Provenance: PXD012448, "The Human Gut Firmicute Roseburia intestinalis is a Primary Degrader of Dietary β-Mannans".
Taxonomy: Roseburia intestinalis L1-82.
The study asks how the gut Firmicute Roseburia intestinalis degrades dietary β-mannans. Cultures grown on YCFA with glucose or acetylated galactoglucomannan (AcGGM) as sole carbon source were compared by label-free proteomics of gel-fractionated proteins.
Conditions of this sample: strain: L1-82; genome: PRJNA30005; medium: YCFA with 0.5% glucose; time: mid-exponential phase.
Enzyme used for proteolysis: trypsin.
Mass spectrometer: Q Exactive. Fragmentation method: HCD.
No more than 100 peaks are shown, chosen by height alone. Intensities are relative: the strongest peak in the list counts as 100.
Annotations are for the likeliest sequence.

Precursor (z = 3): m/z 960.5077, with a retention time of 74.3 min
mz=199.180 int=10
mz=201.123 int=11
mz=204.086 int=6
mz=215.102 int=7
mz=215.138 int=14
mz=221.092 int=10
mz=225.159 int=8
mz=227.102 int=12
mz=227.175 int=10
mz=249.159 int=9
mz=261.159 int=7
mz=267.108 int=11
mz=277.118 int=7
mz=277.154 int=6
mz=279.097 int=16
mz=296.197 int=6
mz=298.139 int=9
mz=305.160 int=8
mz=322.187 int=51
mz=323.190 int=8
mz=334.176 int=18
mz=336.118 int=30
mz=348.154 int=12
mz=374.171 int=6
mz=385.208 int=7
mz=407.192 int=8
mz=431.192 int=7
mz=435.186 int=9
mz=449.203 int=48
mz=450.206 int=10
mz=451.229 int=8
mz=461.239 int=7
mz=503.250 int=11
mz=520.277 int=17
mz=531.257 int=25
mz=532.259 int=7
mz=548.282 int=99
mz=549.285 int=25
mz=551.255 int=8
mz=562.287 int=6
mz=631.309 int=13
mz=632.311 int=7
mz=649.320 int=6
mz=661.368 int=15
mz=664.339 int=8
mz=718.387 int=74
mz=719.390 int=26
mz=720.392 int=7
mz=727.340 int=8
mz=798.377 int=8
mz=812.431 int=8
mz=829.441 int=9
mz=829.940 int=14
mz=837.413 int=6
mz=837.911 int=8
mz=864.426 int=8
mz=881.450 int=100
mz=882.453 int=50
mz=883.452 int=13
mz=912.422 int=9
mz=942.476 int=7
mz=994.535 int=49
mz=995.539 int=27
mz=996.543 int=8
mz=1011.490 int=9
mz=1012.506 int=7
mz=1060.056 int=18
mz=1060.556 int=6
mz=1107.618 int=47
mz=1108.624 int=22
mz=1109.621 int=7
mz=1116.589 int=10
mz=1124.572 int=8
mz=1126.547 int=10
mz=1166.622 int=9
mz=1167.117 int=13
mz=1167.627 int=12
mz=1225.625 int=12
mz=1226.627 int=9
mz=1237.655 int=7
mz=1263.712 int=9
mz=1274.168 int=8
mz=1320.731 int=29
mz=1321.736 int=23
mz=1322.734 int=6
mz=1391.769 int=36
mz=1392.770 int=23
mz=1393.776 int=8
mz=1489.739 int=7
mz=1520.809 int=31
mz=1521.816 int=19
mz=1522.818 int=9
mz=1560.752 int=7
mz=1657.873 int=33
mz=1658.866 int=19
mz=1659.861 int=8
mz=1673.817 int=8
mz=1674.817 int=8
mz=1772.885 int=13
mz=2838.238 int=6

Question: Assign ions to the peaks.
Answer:
322.187,y2 +FR
451.229,y3 +E
661.368,y5 +IP
718.387,y6 +G
881.450,y7 +Y
994.535,y8 +I
1107.618,y9 +L
1263.712,y11 +GV
1320.731,y12 +G
1391.769,y13 +A
1520.809,y14 +E
1657.873,y15 +H
829.441,y15^2+
334.176,b3 +LGY
449.203,b4 +D
649.320,b6 +VT
1673.817,b16
837.413,b16^2+
1772.885,b17 +V
1166.622,b22^2+
305.160,y2-17
531.257,y4-17
864.426,y7-17
431.192,b4-18
631.309,b6-18
199.180,internal LI-28
201.123,internal VT
215.102,internal DV
215.138,internal TI
221.092,internal GY
227.102,internal PE
227.175,internal LI
249.159,internal IY-28
261.159,internal IF
267.108,internal HE
277.118,internal FE
277.154,internal IY
279.097,internal YD
336.118,internal GYD
348.154,internal FEA
374.171,internal PEF
435.186,internal GYDV
461.239,internal IFEA
323.190,y2 iso1
450.206,b4 iso1
532.259,y4-17 iso1
632.311,b6-18 iso1
719.390,y6 iso1
720.392,y6 iso2
829.940,y15^2+ iso1
837.911,b16^2+ iso1
882.453,y7 iso1
883.452,y7 iso2
995.539,y8 iso1
996.543,y8 iso2
1108.624,y9 iso1
1109.621,y9 iso2
1167.117,b22^2+ iso1
1167.627,b22^2+ iso2
1321.736,y12 iso1
1322.734,y12 iso2
1392.770,y13 iso1
1393.776,y13 iso2
1521.816,y14 iso1
1522.818,y14 iso2
1658.866,y15 iso1
1659.861,y15 iso2
1674.817,b16 iso1

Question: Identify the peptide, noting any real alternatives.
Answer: LGYDVTIFEALHEAGGVLIYGIPEFR (99%)

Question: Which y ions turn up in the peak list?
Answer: y2, y3, y5, y6, y7, y8, y9, y11, y12, y13, y14 and y15.